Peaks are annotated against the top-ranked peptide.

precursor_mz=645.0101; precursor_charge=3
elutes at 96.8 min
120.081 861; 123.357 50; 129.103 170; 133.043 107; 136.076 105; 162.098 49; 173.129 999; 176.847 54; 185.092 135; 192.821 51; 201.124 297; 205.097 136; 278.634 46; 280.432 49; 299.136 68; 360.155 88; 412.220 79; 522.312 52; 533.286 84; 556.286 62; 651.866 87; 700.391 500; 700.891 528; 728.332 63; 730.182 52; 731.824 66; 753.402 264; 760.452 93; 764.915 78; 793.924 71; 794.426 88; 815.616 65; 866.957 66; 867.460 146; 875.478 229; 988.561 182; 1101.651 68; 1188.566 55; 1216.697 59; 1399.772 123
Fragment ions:
immonium F: 120.081
a(2): 173.129
internal-PS: 185.092
b(2): 201.124
internal-FG: 205.097
internal-PSN: 299.136
y(3)-NH3: 360.155
internal-PSNL: 412.220
y(4): 533.286
y(11)^2: 651.866
y(12)^2: 700.391
y(12)^2 isotope: 700.891
y(6): 760.452
y(13)^2: 764.915
y(15)^2: 866.957
y(7): 875.478
y(8): 988.561
y(9): 1101.651
y(12): 1399.772
Sequences that fit:
1) SIFGEPSNLIDVKRNML	high, 99%
Precursor error: -2.8 ppm
Matched intensity: 73%
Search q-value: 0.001
Protein: AT-rich interactive domain-containing protein 4A isoform X2 (LOC113504862, A0A7E5WQX1)
Residues: 1315-1331
Protein's organism: Trichoplusia ni
Measured neutral mass: 1932.008 Da
Specificity: one end was not made by the enzyme
Order not fixed by the main ion series: S1-I2, F3-G4, S7-N8, V12-K13, R14-L17

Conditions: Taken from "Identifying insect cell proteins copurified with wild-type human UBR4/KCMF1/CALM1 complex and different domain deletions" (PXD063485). The sample was prepared from Trichoplusia ni. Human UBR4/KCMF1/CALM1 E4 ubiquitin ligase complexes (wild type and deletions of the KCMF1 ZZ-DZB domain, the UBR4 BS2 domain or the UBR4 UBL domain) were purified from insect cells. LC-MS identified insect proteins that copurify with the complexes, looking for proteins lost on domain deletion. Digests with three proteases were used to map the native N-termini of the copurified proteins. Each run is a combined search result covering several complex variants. Sample details: strain: High Five cells; material: purified recombinant human UBR4/KCMF1/CALM1 complex with copurified insect proteins; extract: HisTrap affinity and size-exclusion purification. enzyme=Asp-N. Spectra were recorded on Orbitrap Exploris 480 using HCD fragmentation.